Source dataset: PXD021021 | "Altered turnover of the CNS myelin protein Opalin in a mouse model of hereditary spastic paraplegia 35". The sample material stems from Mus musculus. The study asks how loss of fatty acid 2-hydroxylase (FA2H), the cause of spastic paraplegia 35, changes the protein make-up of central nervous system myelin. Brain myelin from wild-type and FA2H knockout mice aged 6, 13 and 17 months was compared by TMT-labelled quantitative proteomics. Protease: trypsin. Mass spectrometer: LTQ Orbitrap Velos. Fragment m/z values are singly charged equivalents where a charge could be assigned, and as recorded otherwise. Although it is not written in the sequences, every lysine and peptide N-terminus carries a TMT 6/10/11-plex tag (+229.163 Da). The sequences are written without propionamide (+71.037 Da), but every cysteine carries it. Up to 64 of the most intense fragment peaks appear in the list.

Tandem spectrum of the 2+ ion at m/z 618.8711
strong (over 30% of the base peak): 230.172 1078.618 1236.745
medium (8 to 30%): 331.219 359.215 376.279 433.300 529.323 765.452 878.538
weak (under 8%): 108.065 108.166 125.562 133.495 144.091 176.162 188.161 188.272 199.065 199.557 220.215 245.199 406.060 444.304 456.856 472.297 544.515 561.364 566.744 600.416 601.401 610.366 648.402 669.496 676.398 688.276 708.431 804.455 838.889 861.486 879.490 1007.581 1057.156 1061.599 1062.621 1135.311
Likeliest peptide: ELGFQGK [very strong]
PTMs: only the fixed ones | Elemental formula: C51[13C]8H95N11[15N]2O15 | Precursor error: -0.3 ppm | Intensity explained: 58% | Species: Mus musculus | Measured neutral mass: 1235.728 Da
Ion assignments:
mz,ion
1236.75,p
230.17,tag ion
359.22,b_1
376.28,y_1
765.45,y_5
878.54,y_6
433.30,y_2
529.32,b_3
331.22,a_1
561.36,y_3
676.40,b_4
472.30,b_2
804.46,b_5
648.40,a_4
444.30,a_2
610.37,p-NH3++
708.43,y_4